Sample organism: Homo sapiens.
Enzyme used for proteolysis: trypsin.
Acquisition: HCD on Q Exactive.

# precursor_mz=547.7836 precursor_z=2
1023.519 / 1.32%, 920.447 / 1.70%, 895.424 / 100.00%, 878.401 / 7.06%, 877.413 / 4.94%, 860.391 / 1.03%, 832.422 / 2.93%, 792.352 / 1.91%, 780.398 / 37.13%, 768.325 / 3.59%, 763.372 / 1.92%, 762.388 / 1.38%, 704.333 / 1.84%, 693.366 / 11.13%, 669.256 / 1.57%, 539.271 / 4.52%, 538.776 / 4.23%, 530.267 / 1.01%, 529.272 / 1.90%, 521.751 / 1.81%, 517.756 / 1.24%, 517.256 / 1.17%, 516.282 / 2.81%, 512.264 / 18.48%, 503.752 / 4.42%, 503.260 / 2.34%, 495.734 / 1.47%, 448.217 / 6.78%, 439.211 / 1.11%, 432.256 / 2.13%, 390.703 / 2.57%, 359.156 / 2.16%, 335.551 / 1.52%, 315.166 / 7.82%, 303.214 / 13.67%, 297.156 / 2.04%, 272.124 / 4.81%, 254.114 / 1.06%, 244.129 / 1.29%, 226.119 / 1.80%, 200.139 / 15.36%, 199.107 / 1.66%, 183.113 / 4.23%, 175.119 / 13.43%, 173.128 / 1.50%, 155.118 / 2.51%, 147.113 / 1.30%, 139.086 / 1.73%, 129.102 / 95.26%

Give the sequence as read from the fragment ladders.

Precursor at m/z 547.7836 and 2+, hence neutral mass 1093.553 Da.

Starting from water plus a proton (19.018), the y series reads from the C-terminus:
y1 175.119: +156.101 = R
y2 303.214: +128.095 = K
y3 432.256: +129.042 = E
y5 693.366: +261.110 = a gap, perhaps F + N
y6 780.398: +87.032 = S
y7 895.424: +115.026 = D
y8 1023.519: +128.095 = K
Beyond the last y ion, up to the whole peptide (MH+): 71.04 = A

b-ion ladder, read starting at the N-terminus, from a single proton (1.007):
b2 200.139: +199.132 = a gap, perhaps A + K
b3 315.166: +115.027 = D
b ion 792.352: +477.186 = a gap (residues unknown)
b ion 920.447: +128.095 = K
The last b ion falls 156.10 short of MH+ minus water, which corresponds to R

Reading, N- to C-terminus: AKDS[gap 261.110]EKR (unresolved stretches are given as masses).

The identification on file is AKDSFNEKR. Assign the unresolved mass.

The gap of 261.110 is FN, calculated 261.111.
Total: 1093.552 Da calculated, 1093.553 Da from the precursor.

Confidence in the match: 0.99
Assigned peaks: y(7) at 895.424, y(6) at 780.398, y(8)++ at 512.264, b(2) at 200.139, y(2) at 303.214, y(1) at 175.119, y(5) at 693.366, b(3) at 315.166, y(7)-NH3 at 878.401, y(7)++ at 448.217, y(7)-H2O at 877.413, p-NH3++ at 539.271, y(8)-NH3++ at 503.752, b(2)-NH3 at 183.113, p-H2O++ at 538.776, y(6)++ at 390.703, y(8)-H2O++ at 503.260, y(3) at 432.256, b(3)-H2O at 297.156, y(6)-NH3 at 763.372, b(7) at 792.352, y(4)-NH3 at 529.272, b(8) at 920.447, y(6)-H2O at 762.388, y(8) at 1023.519, int. KD at 244.129, y(7)-H2O++ at 439.211